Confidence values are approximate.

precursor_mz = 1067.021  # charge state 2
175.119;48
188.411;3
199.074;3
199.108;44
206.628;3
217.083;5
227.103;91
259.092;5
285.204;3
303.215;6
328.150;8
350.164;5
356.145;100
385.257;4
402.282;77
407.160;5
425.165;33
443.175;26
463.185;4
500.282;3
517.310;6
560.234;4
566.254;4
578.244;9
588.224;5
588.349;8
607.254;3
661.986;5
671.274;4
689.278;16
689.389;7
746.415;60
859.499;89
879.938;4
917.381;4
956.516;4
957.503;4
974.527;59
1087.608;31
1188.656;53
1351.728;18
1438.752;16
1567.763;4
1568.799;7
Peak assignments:
m/z 175.119: y1
m/z 199.108: internal PE-CO
m/z 217.083: internal ES
m/z 227.103: internal PE
m/z 259.092: internal EE
m/z 285.204: y2-H2O
m/z 303.215: y2
m/z 356.145: internal PEE
m/z 385.257: y3-NH3
m/z 402.282: y3
m/z 443.175: internal PEES
m/z 500.282: y4-NH3
m/z 517.310: y4
m/z 566.254: b5
m/z 588.349: y5
m/z 689.389: y6
m/z 746.415: y7
m/z 859.499: y8
m/z 956.516: y9-H2O
m/z 957.503: y9-NH3
m/z 974.527: y9
m/z 1087.608: y10
m/z 1188.656: y11
m/z 1351.728: y12
m/z 1438.752: y13
Proposed sequence: (-17.03)-QEVPEESYTIDLGTADVKR
Match probability: 0.99
Close rivals: none
Bond coverage: 14 of 18 | Source protein: Pyruvate dehydrogenase E1 component subunit beta (pdhB, A0A0B6ARG6) | Residues: 182-200 | Protein's organism: Priestia megaterium | Order not fixed by the main ion series: Q1-E5

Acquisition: The specimen is from Priestia megaterium NBRC 15308 = ATCC 14581. Digested with trypsin. Mass spectrometer: Q Exactive.